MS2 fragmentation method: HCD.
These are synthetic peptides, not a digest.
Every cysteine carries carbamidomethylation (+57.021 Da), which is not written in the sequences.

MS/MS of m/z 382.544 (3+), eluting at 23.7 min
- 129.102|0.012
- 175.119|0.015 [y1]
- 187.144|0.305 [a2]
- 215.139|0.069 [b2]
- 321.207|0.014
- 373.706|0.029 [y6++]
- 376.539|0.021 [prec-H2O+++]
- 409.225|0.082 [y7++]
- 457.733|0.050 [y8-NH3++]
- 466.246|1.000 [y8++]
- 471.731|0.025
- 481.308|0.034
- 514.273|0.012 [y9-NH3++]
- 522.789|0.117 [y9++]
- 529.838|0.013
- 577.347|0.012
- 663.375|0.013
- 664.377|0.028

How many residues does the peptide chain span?
Its length is 10 residues.

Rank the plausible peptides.
TLNAGRNPFR, 0.99

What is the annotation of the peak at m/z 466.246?
m/z 466.246 = y8++; the last 8 residues (NAGRNPFR), charge 2+.

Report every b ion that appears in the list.
b2.

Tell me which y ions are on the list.
y1, y6, y7, y8 and y9.

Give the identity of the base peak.
Peak m/z 466.246 -> y8++: the last 8 residues (NAGRNPFR), charge 2+.